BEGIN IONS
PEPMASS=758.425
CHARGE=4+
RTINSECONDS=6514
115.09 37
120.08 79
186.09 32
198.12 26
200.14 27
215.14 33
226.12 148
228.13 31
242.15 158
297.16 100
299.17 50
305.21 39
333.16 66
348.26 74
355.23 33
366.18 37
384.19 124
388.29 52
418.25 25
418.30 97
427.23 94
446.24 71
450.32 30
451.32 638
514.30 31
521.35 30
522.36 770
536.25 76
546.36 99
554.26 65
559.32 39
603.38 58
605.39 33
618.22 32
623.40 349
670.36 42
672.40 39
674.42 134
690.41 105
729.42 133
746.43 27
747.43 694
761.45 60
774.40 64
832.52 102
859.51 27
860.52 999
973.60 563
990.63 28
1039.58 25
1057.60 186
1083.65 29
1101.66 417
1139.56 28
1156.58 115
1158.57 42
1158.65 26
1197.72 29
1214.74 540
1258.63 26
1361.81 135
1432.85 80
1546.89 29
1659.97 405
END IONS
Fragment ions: y1+ at 451.32 | y2+ at 522.36 | y3+ at 623.40 | y4+ at 774.40 | y9+ at 1258.63 | b1+ at 418.30 | b2+ at 546.36 | b3+ at 603.38 | b4+ at 690.41 | b5+ at 747.43 | b6+ at 860.52 | b7+ at 973.60 | b8+ at 1101.66 | b9+ at 1214.74 | b10+ at 1361.81 | b11+ at 1432.85 | b12+ at 1546.89 | b13+ at 1659.97 | y3-H2O+ at 605.39 | y8-H2O+ at 1139.56 | b4-H2O+ at 672.40 | b5-H2O+ at 729.42 | b8-H2O+ at 1083.65 | b9-NH3+ at 1197.72 | a6+ at 832.52 | internal QG at 186.09 | internal PQ-CO at 198.12 | internal NL-CO at 200.14 | internal LT at 215.14 | internal PQ at 226.12 | internal NL at 228.13 | internal LQ at 242.15 | internal PQA at 297.16 | internal ANL at 299.17 | internal FAN at 333.16 | internal ILQ at 355.23 | internal PQAS at 384.19 | internal LFAN at 446.24 | immonium F at 120.08 | tag ion at 305.21
Proposed peptide: (+304.21)-IQGSGILQLFANLLTPQASC(+47.98)TAK(+304.21)
Confidence in the match: 90%
Next best: nothing close
Chemical formula: C121[13C]14H226N30[15N]4O41S | Calculated monoisotopic mass: 3029.6717 Da | Matched intensity: 85% | Bonds covered: 18 of 22 | Order taken from the database: T15-S19

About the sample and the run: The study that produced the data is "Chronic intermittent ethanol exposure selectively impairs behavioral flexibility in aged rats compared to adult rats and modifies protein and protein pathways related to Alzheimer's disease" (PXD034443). Sample origin: Rattus norvegicus. Conditions of this sample: material: hippocampus; time: aged (70 weeks old at start); tmt mix: ethanol gavage and water gavage rats; fraction: 11. Cleavage enzyme: trypsin. MS/MS acquired on Q Exactive HF.